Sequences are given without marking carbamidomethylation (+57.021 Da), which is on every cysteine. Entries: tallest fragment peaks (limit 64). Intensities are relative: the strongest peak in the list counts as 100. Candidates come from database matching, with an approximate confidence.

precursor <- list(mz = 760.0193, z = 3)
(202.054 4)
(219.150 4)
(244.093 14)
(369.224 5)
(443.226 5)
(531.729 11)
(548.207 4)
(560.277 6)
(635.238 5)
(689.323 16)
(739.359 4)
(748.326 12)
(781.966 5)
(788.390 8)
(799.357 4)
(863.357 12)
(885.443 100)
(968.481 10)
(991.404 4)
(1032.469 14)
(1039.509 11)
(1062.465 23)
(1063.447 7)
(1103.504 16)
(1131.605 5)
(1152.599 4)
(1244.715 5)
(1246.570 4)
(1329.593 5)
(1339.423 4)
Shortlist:
1. RM(+15.99)DESIDQALAM(+15.99)PVEEQQR (prob. 0.99)
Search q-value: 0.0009; Protein match: Glucosylglycerol-phosphate synthase (ggpS, O65979); Position in protein: 444-462; Precursor neutral mass: 2277.036 Da; Order not fixed by the main ion series: R1-E4, E16-R19
Explained peaks:
244.093: internal DQ
443.226: y7 2+
531.729: b9 2+
548.207: b4
560.277: y4
635.238: b5
689.323: y5
748.326: b6
788.390: y6
799.357: b7-CH4SO
863.357: b7
885.443: y7
968.481: y8-CH4SO
991.404: b8
1032.469: y8
1039.509: y9-CH4SO
1062.465: b9
1103.504: y9
1152.599: y10-CH4SO
1246.570: b11

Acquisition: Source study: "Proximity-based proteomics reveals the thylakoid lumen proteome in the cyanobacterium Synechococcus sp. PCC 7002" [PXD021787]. Organisms in this study: Synechococcus sp. and Picosynechococcus sp. PCC 7002. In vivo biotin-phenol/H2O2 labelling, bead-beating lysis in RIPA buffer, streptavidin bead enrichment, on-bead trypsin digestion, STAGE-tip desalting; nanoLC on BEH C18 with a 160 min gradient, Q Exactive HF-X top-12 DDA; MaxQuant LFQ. Sample conditions: strain: PCC 7002; material: cells; medium: A+ medium, 37 °C, continuous light; treatment: biotin-phenol 2.5 mM 30 min then H2O2 10 mM 1 min (APEX2 labelling); extract: streptavidin enrichment of biotinylated proteins, on-bead trypsin digest. Proteins were cut into peptides with trypsin. Analysis was carried out on Q Exactive HF-X. Note that fragments of known charge are reported as if singly charged.